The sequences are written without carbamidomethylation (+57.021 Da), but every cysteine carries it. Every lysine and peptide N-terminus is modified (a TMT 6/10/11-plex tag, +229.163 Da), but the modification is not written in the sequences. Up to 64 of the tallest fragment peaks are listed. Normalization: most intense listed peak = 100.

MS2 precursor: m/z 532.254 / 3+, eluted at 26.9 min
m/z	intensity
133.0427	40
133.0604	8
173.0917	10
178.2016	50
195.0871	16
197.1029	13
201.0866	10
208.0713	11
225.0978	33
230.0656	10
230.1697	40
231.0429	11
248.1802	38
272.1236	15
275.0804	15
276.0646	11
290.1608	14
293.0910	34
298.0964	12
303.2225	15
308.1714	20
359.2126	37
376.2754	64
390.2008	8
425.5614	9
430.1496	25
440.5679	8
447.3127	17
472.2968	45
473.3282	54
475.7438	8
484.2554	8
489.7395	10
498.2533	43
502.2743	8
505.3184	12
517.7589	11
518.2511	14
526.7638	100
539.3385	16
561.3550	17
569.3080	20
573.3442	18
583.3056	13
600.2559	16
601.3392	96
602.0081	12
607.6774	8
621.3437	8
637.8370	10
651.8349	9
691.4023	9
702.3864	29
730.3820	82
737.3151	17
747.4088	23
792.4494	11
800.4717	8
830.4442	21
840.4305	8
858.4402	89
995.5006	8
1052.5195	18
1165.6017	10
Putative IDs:
  ELEEQHGIHCN - confident, 99%
Calculated monoisotopic mass: 1593.7408 Da; Explained intensity: 63%; Bond coverage: 10 of 10; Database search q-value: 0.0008; Protein match: Transaldolase (Taldo1, Q93092); Protein's organism: Mus musculus; Precursor neutral mass: 1593.740 Da; Termini: one end was not made by the enzyme; Residues whose order the peaks leave open: none
Fragment annotation: C(cam) immonium at 133.0427, y1 at 133.0604, internal HG at 195.0871, cleaved tag at 230.1697, y4^2+ at 272.1236, y2-18 at 275.0804, y2-17 at 276.0646, y2 at 293.0910, internal HC at 298.0964, internal HGI at 308.1714, b1 at 359.2126, y3 at 430.1496, b2 at 472.2968, b6-17^2+ at 489.7395, b6^2+ at 498.2533, b7-18^2+ at 517.7589, b7-17^2+ at 518.2511, b7^2+ at 526.7638, a3 at 573.3442, b8^2+ at 583.3056, y5 at 600.2559, b3 at 601.3392, b9^2+ at 651.8349, a4 at 702.3864, b4 at 730.3820, y6 at 737.3151, a5 at 830.4442, b5-18 at 840.4305, b5 at 858.4402, b6 at 995.5006, b7 at 1052.5195, b8 at 1165.6017

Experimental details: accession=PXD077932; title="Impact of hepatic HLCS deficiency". Sample species: Mus musculus. Conditions of this sample: run type: fraction series; material: liver; genotype: Hlcs floxed; time: 24 h fasted; tmt mix: eGFP-injected control and iCre-injected Hlcs liver knockout; fraction: 14. The digest was prepared with trypsin. Which instrument and fragmentation? Orbitrap Fusion Lumos and HCD.